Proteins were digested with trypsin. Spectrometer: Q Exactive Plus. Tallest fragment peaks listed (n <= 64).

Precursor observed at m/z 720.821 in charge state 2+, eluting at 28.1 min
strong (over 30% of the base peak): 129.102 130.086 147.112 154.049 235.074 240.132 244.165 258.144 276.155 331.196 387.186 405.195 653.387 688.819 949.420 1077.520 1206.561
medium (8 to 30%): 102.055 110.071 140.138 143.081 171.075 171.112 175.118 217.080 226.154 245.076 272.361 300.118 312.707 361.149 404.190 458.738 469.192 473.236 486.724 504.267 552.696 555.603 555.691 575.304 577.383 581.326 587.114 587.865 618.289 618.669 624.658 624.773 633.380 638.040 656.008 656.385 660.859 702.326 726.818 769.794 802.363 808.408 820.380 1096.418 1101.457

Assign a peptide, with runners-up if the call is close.
SM[+15.9949]EKENMAVEEK
Estimated probability: 0.99
Could also be: n/a

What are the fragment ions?
y1 147.112; y2 276.155; y3 405.195; y4 504.267; y5 575.304; y7 820.380; y8 949.420; y9 1077.520; y10 1206.561; b2 235.074; b8++ 469.192; y1-H2O 129.102; y1-NH3 130.086; y2-H2O 258.144; y3-H2O 387.186; y7-H2O 802.363; b2-CH4SO 171.075; b3-CH4SO 300.118; parent-CH4SO++ 688.819; imm. E 102.055

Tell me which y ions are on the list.
y1, y2, y3, y4, y5, y7, y8, y9 and y10.

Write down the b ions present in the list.
b2 and b8.

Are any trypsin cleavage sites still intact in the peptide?
1: after K4.